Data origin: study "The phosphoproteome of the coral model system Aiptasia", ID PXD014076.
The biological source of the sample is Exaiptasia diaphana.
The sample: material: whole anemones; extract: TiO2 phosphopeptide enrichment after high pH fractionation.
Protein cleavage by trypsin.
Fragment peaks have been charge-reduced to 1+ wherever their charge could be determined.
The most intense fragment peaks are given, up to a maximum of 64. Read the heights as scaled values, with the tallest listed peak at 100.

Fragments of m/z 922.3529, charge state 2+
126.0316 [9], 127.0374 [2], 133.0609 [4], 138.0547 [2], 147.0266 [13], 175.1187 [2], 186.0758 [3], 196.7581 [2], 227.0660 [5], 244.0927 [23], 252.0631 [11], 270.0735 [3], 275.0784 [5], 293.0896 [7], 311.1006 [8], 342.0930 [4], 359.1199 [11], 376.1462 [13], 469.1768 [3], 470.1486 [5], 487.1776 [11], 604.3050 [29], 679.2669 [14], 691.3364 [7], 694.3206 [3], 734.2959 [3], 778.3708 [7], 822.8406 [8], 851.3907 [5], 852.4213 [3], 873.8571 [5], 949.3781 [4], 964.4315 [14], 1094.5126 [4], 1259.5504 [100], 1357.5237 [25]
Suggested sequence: DQDQPS(+79.97)EGESSPGSTSR
Chance of being right: 0.99
Alternative assignments: none found
Chemical formula: C67H107N22O37P
Matched intensity: 69%
Bonds covered: 8 of 16
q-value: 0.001
Protein: Dystrophin (A0A913YBN7)
Residues: 2402-2418
Observed mass: 1842.691 Da
Annotated peaks:
126.0316 [9] [unassigned], 127.0374 [2] [unassigned], 133.0609 [4] [unassigned], 138.0547 [2] [unassigned], 147.0266 [13] [unassigned], 175.1187 [2] [y1], 186.0758 [3] [unassigned], 196.7581 [2] [unassigned], 227.0660 [5] [b2-17], 244.0927 [23] [b2], 252.0631 [11] [unassigned], 270.0735 [3] [unassigned], 275.0784 [5] [unassigned], 293.0896 [7] [unassigned], 311.1006 [8] [unassigned], 342.0930 [4] [b3-17], 359.1199 [11] [b3], 376.1462 [13] [unassigned], 469.1768 [3] [unassigned], 470.1486 [5] [b4-17], 487.1776 [11] [b4], 604.3050 [29] [y6], 679.2669 [14] [y13^2+], 691.3364 [7] [y7], 694.3206 [3] [unassigned], 734.2959 [3] [y14-18^2+], 778.3708 [7] [y8], 822.8406 [8] [unassigned], 851.3907 [5] [unassigned], 852.4213 [3] [unassigned], 873.8571 [5] [unassigned], 949.3781 [4] [unassigned], 964.4315 [14] [y10], 1094.5126 [4] [unassigned], 1259.5504 [100] [y13-98], 1357.5237 [25] [y13]